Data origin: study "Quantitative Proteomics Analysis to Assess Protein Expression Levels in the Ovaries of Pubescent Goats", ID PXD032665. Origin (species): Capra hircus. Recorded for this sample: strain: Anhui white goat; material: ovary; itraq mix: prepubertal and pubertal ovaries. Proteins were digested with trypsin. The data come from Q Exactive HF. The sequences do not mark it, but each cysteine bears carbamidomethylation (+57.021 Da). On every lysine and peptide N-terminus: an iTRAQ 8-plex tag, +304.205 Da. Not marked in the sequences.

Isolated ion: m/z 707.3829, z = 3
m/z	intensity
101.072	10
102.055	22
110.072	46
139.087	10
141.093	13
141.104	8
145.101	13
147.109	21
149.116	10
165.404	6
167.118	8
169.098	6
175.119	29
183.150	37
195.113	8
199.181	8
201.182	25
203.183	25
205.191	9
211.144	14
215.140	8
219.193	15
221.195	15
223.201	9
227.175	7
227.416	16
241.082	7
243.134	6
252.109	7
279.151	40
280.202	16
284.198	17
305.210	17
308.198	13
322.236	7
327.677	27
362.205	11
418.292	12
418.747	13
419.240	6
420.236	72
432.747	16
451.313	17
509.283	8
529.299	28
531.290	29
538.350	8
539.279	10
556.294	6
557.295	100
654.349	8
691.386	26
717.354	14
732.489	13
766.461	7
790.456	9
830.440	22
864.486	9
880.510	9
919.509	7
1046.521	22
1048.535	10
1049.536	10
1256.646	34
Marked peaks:
| m/z | ion |
|---|---|
| 102.055 | E immonium |
| 110.072 | H immonium |
| 167.118 | internal PP-CO |
| 175.119 | y(1)+ |
| 183.150 | internal PI-CO |
| 195.113 | internal PP |
| 211.144 | internal PI |
| 215.140 | internal IT |
| 243.134 | internal IE |
| 279.151 | b(2)++ |
| 305.210 | whole tag |
| 308.198 | internal PPI |
| 327.677 | b(3)++ |
| 420.236 | b(1)+ |
| 432.747 | b(5)++ |
| 529.299 | a(2)+ |
| 531.290 | y(4)+ |
| 539.279 | b(2)-H2O+ |
| 557.295 | b(2)+ |
| 654.349 | b(3)+ |
| 717.354 | y(6)+ |
| 830.440 | y(7)+ |
| 864.486 | b(5)+ |
| 1046.521 | y(9)+ |
| 1256.646 | y(11)+ |
Interpretation: DHPPIPITDLADNIER (very strong, 99%)
PTMs: only the fixed ones
Calculated mass: 2119.1216 Da
Error: +2.5 ppm
Intensity explained: 59%
Cleavages seen: 9 of 15
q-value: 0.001
Observed mass: 2119.127 Da
Stretches of unproven order: P4-I5, P6-I7, T8-D9, A11-D12, N13-E15